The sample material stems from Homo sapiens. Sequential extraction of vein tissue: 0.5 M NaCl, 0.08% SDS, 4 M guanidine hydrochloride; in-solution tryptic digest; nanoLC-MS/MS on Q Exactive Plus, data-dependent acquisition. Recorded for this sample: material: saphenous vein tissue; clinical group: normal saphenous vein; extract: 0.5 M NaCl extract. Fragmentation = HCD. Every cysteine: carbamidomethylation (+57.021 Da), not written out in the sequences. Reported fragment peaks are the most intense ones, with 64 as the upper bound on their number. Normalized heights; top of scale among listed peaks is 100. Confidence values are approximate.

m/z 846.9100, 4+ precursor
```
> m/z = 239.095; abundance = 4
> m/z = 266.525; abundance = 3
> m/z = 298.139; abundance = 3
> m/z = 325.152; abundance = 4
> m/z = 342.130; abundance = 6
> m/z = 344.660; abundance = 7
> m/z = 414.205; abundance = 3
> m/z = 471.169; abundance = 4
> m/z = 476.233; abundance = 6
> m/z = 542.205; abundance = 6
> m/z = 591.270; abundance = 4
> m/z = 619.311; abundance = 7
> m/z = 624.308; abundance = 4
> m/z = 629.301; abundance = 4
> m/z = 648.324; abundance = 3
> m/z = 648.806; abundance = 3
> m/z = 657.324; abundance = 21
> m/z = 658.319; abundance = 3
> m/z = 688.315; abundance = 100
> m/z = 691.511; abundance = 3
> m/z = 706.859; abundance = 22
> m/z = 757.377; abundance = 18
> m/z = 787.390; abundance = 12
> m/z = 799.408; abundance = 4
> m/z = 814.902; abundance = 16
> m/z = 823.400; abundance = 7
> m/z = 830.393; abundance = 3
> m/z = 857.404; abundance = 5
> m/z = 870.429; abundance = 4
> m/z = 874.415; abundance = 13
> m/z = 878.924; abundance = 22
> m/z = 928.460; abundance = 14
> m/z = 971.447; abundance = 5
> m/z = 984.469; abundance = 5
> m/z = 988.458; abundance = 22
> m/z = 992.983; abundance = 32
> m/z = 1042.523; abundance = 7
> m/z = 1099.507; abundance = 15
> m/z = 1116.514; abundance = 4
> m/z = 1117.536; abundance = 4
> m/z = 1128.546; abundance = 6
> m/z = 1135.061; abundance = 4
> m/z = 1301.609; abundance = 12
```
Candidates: {"RQKQEEESLGQVTDQVEVNAQNSVPDEEAK": 0.99}
Modifications: none
Matched intensity: 90%
Backbone bonds with an ion: 18 of 29
Protein match: Caldesmon (CALD1, Q05682)
Fragment annotation:
| m/z | ion |
|---|---|
| 342.130 | PDE internal |
| 344.660 | y6^2+ |
| 471.169 | PDEE internal |
| 476.233 | y4 |
| 542.205 | PDEEA internal |
| 591.270 | y5 |
| 619.311 | b16^3+ |
| 648.324 | b11-H2O^2+ |
| 648.806 | b11-NH3^2+ |
| 657.324 | b11^2+ |
| 688.315 | y6 |
| 706.859 | b12^2+ |
| 757.377 | b13^2+ |
| 787.390 | y7 |
| 799.408 | b6 |
| 814.902 | b14^2+ |
| 857.404 | y8-NH3 |
| 870.429 | b15-NH3^2+ |
| 874.415 | y8 |
| 878.924 | b15^2+ |
| 928.460 | b7 |
| 971.447 | y9-NH3 |
| 984.469 | b17-NH3^2+ |
| 988.458 | y9 |
| 992.983 | b17^2+ |
| 1042.523 | b18^2+ |
| 1099.507 | y10-NH3 |
| 1116.514 | y10 |
| 1128.546 | b9 |
| 1135.061 | b20^2+ |
| 1301.609 | y12 |